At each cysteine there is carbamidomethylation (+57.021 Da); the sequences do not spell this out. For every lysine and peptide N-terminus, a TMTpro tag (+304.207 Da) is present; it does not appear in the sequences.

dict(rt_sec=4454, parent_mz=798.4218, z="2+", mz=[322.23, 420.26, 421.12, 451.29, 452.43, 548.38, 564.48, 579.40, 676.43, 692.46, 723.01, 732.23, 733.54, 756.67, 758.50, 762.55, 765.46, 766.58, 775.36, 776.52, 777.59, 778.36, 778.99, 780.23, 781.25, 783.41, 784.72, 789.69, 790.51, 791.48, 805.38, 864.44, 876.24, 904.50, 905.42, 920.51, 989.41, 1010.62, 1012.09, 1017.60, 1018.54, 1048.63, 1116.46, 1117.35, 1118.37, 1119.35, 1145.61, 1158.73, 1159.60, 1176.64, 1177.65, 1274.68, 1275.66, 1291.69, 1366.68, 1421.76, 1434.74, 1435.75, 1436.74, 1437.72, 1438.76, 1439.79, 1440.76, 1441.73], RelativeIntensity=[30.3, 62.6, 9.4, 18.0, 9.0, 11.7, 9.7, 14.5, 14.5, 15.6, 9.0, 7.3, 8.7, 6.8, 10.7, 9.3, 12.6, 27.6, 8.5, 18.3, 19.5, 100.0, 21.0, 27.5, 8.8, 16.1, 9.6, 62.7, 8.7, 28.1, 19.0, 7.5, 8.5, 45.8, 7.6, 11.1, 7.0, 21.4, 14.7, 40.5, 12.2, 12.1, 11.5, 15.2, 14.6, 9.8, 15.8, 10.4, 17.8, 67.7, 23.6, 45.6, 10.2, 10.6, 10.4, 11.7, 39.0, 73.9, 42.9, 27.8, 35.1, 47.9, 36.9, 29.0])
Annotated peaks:
322.23 → y2 +FR
451.29 → y3 +E
579.40 → y4 +Q
692.46 → y5 +I
791.48 → y6 +V
920.51 → y7 +E
1048.63 → y8 +Q
1176.64 → y9 +Q
420.26 → b1 +D
548.38 → b2 +Q
676.43 → b3 +Q
805.38 → b4 +E
904.50 → b5 +V
1017.60 → b6 +I
1145.61 → b7 +Q
1274.68 → b8 +E
1421.76 → b9 +F
1159.60 → y9-NH3
789.69 → prec-H2O²⁺
421.12 → b1 iso1
905.42 → b5 iso1
1018.54 → b6 iso1
1177.65 → y9 iso1
1275.66 → b8 iso1
Sequence: DQQEVIQEFR
Probability: 0.99
Chemical formula: C63[13C]7H111N17[15N]2O23
Calculated mass: 1594.8276 Da
Precursor mass error: +0.9 ppm
Bond coverage: 9 of 9
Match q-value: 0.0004
Neutral mass: 1594.829 Da
Stretches of unproven order: none

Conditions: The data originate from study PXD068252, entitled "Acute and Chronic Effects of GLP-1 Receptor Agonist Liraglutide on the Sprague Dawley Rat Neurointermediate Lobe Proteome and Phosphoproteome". The sample was sourced from Rattus norvegicus. Trypsin digestion, TMTpro 16-plex labelling, high pH reversed-phase fractionation (20 fractions), optional TiO2/FeNTA phosphopeptide enrichment, nano-LC-MS/MS on Orbitrap Fusion Lumos. Recorded for this sample: material: neurointermediate lobe of pituitary; strain: Sprague Dawley; fraction: 10. enzyme=trypsin. Instrument = Orbitrap Fusion Lumos; fragmentation = CID. Fragments were measured at unit resolution, so match them within 0.5 m/z.